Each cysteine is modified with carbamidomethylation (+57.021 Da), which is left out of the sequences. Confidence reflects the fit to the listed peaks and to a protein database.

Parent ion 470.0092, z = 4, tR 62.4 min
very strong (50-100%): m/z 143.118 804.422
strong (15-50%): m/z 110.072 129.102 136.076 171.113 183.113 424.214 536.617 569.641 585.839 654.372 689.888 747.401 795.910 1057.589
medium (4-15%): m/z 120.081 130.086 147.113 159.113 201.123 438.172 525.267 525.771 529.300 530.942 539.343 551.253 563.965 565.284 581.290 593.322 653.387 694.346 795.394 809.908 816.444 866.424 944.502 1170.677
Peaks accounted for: imm. H (110.072), y1-H2O (129.102), y1-NH3 (130.086), imm. Y (136.076), a2 (143.118), y1 (147.113), b2 (171.113), internal-NDAH (438.172), y8^2 (529.300), y13^3 (536.617), y4 (539.343), y14^3 (569.641), y9^2 (585.839), y15^3 (593.322), y5 (653.387), y10^2 (654.372), y11^2 (689.888), y12^2 (747.401), y13-NH3^2 (795.910), y13^2 (804.422), y6 (816.444), y7 (944.502), y8 (1057.589), y9 (1170.677)
Ranked matches:
#1 VAVNDAHLLQYNHRVK (99%)
Molecular formula: C83H133N27O23
Monoisotopic mass: 1876.0068 Da
Intensity explained: 77%
Bond coverage: 13 of 15
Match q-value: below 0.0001
Observed mass: 1876.008 Da
Order taken from the database: H13-V15

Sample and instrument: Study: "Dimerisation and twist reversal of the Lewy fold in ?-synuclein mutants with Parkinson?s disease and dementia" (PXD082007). Sample source (organism): Homo sapiens. Proteolytic enzyme: trypsin. The method of fragmentation was HCD.